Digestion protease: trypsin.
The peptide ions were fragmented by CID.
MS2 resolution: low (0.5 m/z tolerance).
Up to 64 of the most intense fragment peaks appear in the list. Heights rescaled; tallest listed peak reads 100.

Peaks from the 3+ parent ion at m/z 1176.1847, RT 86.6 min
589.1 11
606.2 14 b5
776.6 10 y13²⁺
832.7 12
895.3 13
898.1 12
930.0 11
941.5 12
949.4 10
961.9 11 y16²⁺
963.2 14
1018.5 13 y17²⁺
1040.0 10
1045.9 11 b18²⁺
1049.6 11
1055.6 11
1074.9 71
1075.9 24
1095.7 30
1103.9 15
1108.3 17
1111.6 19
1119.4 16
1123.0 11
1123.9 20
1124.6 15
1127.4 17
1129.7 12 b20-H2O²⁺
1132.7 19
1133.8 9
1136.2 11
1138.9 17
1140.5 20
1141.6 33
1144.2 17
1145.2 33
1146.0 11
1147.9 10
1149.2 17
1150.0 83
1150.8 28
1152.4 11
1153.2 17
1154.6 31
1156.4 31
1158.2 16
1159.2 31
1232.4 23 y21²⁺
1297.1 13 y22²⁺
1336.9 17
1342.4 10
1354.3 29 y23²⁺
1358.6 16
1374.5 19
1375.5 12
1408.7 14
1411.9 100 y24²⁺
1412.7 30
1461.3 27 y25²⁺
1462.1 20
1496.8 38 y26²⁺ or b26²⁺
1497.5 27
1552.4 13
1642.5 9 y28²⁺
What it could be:
  [Carbamidomethyl]-ADYQAVDDEIEANIEEIDANEEDIDDGFRR [30%]
  AD[Carbamidomethyl]YQAVDDEIEANIEEIDANEEDIDDGFRR [5%]
Localization is not certain.
Precursor neutral mass: 3525.532 Da